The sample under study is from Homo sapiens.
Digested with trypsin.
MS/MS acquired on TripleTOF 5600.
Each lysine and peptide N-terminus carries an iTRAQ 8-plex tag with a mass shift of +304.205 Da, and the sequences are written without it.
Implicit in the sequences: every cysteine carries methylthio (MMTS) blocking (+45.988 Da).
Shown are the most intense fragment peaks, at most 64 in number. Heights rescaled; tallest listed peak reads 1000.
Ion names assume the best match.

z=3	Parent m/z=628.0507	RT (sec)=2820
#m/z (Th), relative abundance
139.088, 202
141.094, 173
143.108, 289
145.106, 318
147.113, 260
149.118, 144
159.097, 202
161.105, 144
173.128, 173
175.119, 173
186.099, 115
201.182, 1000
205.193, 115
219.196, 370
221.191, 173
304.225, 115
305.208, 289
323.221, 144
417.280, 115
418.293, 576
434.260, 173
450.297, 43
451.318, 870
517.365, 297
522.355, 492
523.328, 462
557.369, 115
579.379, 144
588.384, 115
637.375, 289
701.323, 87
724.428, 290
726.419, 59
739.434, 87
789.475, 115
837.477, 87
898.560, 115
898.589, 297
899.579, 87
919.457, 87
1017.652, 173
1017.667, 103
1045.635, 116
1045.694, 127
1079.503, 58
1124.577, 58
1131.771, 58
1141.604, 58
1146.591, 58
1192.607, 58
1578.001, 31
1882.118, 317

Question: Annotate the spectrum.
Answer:
y1: 451.32
b6++: 523.33
b2-NH3: 557.37
y3: 637.38
y4: 724.43
b5: 898.59
a6: 1017.65
b6: 1045.64

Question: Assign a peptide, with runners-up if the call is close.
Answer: RLPLNFLSGEK (confidence 0.98)

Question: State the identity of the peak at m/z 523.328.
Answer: For m/z 523.328, the assignment is b6++: the first 6 residues (RLPLNF), charge 2+.

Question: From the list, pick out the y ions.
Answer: y1, y3 and y4.

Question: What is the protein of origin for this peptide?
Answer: N-alpha-acetyltransferase 15, NatA auxiliary subunit (NAA15, Q9BXJ9), residues 295 to 305.